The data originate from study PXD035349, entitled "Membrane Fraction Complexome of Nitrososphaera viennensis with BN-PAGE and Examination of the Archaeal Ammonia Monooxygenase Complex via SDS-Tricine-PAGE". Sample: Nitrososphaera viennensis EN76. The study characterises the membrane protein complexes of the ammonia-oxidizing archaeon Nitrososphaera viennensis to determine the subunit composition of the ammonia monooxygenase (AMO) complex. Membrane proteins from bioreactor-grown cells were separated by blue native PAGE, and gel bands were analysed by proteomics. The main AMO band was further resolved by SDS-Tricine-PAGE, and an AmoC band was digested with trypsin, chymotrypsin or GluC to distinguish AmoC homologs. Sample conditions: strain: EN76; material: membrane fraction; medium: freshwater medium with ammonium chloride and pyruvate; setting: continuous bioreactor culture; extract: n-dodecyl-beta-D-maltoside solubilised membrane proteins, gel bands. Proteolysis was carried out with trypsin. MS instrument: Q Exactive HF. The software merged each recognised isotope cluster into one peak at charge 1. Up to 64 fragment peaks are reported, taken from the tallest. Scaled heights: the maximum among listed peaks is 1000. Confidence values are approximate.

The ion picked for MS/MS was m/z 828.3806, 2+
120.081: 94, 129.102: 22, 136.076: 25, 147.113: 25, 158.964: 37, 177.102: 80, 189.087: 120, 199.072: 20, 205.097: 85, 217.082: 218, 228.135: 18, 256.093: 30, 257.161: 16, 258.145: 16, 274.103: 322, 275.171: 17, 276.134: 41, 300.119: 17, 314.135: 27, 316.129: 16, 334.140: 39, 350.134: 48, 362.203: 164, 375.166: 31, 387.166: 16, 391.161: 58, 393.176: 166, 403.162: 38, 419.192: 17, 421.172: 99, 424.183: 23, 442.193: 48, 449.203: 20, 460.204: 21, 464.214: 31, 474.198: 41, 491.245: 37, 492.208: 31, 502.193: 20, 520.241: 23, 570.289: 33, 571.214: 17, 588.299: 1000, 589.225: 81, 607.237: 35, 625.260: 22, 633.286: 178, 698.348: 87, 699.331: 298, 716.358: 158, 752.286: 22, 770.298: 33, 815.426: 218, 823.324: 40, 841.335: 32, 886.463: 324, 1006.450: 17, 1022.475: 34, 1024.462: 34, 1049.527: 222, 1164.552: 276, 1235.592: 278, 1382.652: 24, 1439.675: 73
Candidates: {"SEGFADYAVQPESQK": "99%"}
Elemental formula: C72H106N18O27
Calculated mass: 1654.7475 Da
From protein: histidine kinase (NVIE_001570, A0A060HME2)
Location: 118-132
Organism: Nitrososphaera viennensis
Precursor neutral mass: 1654.747 Da
Stretches of unproven order: S1-E2
Annotated peaks: 120.081 = imm. F; 129.102 = y1-H2O; 136.076 = imm. Y; 147.113 = y1; 177.102 = internal-GF-CO; 189.087 = a2; 199.072 = b2-H2O; 205.097 = internal-GF; 217.082 = b2; 228.135 = internal-VQ; 256.093 = b3-H2O; 257.161 = y2-H2O; 258.145 = y2-NH3; 274.103 = b3; 275.171 = y2; 276.134 = internal-GFA; 314.135 = internal-PES; 316.129 = internal-EGF-H2O; 334.140 = internal-EGF; 350.134 = internal-ADY; 362.203 = y3; 391.161 = internal-GFAD; 393.176 = a4; 403.162 = b4-H2O; 421.172 = b4; 442.193 = internal-QPES; 449.203 = internal-DYAV; 464.214 = a5; 474.198 = b5-H2O; 491.245 = y4; 492.208 = b5; 570.289 = y5-H2O; 588.299 = y5; 589.225 = b6-H2O; 607.237 = b6; 698.348 = y6-H2O; 699.331 = y6-NH3; 716.358 = y6; 752.286 = b7-H2O; 770.298 = b7; 815.426 = y7; 823.324 = b8-H2O; 841.335 = b8; 886.463 = y8; 1049.527 = y9; 1164.552 = y10; 1235.592 = y11; 1382.652 = y12; 1439.675 = y13